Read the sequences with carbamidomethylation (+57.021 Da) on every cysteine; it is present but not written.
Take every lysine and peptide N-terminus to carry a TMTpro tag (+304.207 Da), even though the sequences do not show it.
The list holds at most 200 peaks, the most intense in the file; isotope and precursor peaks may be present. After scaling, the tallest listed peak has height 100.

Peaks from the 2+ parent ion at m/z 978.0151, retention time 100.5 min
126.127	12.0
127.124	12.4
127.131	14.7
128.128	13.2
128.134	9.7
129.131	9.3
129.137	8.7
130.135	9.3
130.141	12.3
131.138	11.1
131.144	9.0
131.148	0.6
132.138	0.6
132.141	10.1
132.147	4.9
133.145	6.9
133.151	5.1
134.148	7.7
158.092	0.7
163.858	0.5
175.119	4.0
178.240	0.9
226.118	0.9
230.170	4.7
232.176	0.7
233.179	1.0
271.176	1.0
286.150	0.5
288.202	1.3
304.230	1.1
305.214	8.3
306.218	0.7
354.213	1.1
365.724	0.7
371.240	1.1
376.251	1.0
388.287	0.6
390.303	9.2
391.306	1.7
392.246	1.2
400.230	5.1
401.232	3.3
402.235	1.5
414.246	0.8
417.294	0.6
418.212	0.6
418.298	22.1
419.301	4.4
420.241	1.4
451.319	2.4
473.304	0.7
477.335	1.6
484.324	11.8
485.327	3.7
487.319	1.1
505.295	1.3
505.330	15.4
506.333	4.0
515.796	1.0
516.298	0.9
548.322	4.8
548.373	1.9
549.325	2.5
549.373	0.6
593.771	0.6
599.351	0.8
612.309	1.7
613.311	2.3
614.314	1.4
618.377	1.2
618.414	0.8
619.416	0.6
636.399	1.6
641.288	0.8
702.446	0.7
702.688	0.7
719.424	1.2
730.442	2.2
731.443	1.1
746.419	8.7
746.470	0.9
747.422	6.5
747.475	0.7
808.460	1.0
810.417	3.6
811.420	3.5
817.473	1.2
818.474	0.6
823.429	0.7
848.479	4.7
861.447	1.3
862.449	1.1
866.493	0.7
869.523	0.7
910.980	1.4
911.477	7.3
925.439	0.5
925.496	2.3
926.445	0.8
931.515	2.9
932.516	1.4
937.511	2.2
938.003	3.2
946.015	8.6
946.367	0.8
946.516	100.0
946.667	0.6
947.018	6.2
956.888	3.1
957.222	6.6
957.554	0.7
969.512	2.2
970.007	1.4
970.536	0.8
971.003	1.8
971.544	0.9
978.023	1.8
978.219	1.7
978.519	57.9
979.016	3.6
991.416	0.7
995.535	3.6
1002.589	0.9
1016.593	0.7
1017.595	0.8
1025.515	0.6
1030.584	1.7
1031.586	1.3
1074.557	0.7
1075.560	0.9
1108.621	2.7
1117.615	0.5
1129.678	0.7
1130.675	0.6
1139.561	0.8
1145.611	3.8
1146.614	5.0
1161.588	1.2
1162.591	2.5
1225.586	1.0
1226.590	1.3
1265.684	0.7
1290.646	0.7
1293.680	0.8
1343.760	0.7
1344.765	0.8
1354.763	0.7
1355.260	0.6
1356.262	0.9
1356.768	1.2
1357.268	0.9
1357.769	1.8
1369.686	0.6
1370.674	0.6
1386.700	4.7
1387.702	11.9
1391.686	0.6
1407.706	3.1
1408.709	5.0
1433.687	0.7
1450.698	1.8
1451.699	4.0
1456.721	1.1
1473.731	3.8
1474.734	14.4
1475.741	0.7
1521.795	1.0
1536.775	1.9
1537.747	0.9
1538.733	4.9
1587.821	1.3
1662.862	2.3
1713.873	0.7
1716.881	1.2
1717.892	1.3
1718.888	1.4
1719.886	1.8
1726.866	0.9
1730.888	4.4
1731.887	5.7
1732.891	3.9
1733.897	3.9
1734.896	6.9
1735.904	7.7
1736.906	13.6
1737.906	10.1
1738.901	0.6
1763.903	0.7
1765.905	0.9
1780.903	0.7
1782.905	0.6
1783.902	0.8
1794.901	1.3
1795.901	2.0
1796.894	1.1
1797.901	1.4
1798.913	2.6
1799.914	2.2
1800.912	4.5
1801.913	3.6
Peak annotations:
m/z 175.119: y1+
m/z 288.202: y2+
m/z 548.322: y4+
m/z 810.417: y6+
m/z 925.439: y7+
m/z 1225.586: y10+
m/z 1450.698: y12+
m/z 418.298: b1+
m/z 505.330: b2+
m/z 730.442: b4+
m/z 817.473: b5+
m/z 931.515: b6+
m/z 1030.584: b7+
m/z 1145.611: b8+
m/z 1407.706: b10+
m/z 1780.903: b13+
m/z 158.092: y1-NH3+
m/z 271.176: y2-NH3+
m/z 371.240: y3-CH4SO+
m/z 418.212: y3-NH3+
m/z 484.324: y4-CH4SO+
m/z 599.351: y5-CH4SO+
m/z 746.419: y6-CH4SO+
m/z 861.447: y7-CH4SO+
m/z 1074.557: y9-CH4SO+
m/z 1161.588: y10-CH4SO+
m/z 1386.700: y12-CH4SO+
m/z 1473.731: y13-CH4SO+
m/z 487.319: b2-H2O+
m/z 390.303: a1+
m/z 477.335: a2+
m/z 702.446: a4+
m/z 1002.589: a7+
m/z 1117.615: a8+
m/z 946.015: parent-CH4SO++
m/z 641.288: internal-PQSNVD
m/z 305.214: tag ion
m/z 126.127: reporter
m/z 127.124: reporter
m/z 127.131: reporter
m/z 128.128: reporter
m/z 128.134: reporter
m/z 129.131: reporter
m/z 129.137: reporter
m/z 130.135: reporter
m/z 130.141: reporter
m/z 131.138: reporter
m/z 131.144: reporter
m/z 131.148: reporter
m/z 132.138: reporter
m/z 132.141: reporter
m/z 132.147: reporter
m/z 133.145: reporter
m/z 133.151: reporter
m/z 134.148: reporter
m/z 306.218: tag ion 13C
m/z 391.306: a1+ 13C
m/z 419.301: b1+ 13C
m/z 485.327: y4-CH4SO+ 13C
m/z 506.333: b2+ 13C
m/z 549.325: y4+ 13C
m/z 731.443: b4+ 13C
m/z 747.422: y6-CH4SO+ 13C
m/z 811.420: y6+ 13C
m/z 818.474: b5+ 13C
m/z 862.449: y7-CH4SO+ 13C
m/z 932.516: b6+ 13C
m/z 1031.586: b7+ 13C
m/z 1075.560: y9-CH4SO+ 13C
m/z 1146.614: b8+ 13C
m/z 1226.590: y10+ 13C
m/z 1408.709: b10+ 13C
Interpretation: ISPQSNVDFDLM(ox)LR
Match confidence: very high
PTMs: oxidation on M12
Molecular formula: C79[13C]7H140N20[15N]2O27S
Precursor error: +0.1 ppm
Cleavages seen: 10 of 13
Organism: Homo sapiens
Measured neutral mass: 1954.016 Da

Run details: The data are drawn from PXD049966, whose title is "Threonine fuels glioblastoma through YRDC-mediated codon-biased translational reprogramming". Material from Homo sapiens was analysed. Proteins were digested with trypsin. Instrument: Orbitrap Fusion Lumos; fragmentation: HCD.